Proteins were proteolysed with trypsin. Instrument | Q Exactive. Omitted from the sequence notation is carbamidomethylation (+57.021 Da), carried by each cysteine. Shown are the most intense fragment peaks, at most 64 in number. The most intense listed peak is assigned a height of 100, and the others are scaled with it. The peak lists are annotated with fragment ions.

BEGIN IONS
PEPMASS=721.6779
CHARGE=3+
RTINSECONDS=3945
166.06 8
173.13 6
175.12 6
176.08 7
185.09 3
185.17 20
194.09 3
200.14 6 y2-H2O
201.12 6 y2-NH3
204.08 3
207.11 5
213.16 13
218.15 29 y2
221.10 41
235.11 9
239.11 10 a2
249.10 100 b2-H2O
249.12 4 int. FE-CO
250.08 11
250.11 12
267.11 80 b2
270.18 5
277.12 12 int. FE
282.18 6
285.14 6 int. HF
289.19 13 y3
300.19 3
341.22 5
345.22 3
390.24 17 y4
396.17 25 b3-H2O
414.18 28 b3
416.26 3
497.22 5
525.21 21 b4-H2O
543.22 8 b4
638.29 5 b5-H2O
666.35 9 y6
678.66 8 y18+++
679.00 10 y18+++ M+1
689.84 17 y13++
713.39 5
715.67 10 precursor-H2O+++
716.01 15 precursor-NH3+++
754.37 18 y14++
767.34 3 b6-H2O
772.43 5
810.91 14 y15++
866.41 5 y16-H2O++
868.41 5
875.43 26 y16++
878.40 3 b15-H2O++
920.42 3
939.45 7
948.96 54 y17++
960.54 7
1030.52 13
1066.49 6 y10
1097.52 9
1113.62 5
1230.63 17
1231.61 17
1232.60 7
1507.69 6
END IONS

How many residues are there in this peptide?
The peptide has 19 residues.

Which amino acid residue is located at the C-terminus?
Lysine (K).

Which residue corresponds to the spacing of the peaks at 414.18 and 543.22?
The gap amounts to 129.04; the matching residue is glutamate (E) at residue mass 129.04.

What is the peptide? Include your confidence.
EHFEIEGVRPGMDFETAAK
Posterior probability: 0.99